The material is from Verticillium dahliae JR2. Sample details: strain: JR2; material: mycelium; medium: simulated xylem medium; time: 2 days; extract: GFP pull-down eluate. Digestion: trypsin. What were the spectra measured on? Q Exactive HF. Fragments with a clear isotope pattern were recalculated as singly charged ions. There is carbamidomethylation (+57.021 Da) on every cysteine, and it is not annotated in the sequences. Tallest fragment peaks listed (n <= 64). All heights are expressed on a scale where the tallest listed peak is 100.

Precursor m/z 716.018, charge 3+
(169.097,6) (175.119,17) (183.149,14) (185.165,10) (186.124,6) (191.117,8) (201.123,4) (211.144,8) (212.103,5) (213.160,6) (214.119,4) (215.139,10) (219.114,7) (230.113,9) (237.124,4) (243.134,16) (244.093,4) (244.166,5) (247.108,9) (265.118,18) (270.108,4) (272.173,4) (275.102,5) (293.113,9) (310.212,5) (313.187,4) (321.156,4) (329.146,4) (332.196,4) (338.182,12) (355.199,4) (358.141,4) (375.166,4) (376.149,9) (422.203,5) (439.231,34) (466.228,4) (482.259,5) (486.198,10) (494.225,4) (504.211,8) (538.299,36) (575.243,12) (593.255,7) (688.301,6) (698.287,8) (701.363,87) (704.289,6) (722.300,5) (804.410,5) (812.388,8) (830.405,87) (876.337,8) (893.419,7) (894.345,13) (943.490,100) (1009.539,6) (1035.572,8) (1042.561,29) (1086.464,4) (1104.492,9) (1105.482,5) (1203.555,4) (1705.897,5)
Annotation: 175.119 (y1) | 338.182 (y2) | 439.231 (y3) | 538.299 (y4) | 701.363 (y5) | 830.405 (y6) | 943.490 (y7) | 1042.561 (y8) | 293.113 (b2) | 593.255 (b5) | 722.300 (b6) | 894.345 (b8) | 1104.492 (b10) | 1203.555 (b11) | 321.156 (y2-NH3) | 422.203 (y3-NH3) | 812.388 (y6-H2O) | 275.102 (b2-H2O) | 376.149 (b3-H2O) | 504.211 (b4-H2O) | 575.243 (b5-H2O) | 704.289 (b6-H2O) | 876.337 (b8-H2O) | 265.118 (a2) | 183.149 (internal-PL-CO) | 185.165 (internal-LV-CO) | 201.123 (internal-VT) | 211.144 (internal-PL) | 212.103 (internal-TQ-H2O) | 213.160 (internal-LV) | 215.139 (internal-LE-CO) | 230.113 (internal-TQ) | 243.134 (internal-LE) | 270.108 (internal-N[Deamidated]GP) | 310.212 (internal-PLV) | 329.146 (internal-QAE)
Matches:
#1 EYTQAEN[Deamidated]GPLVLEYVTYR | 95%
Modified residues: deamidation on N7; Elemental formula: C97H144N22O33; Share of listed intensity explained: 80%; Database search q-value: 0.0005; Protein match: Pyruvate dehydrogenase E1 component subunit alpha (BJF96_g4570, A0A2J8CZL4); Location: 288-305; Species: Verticillium dahliae; Neutral mass: 2145.032 Da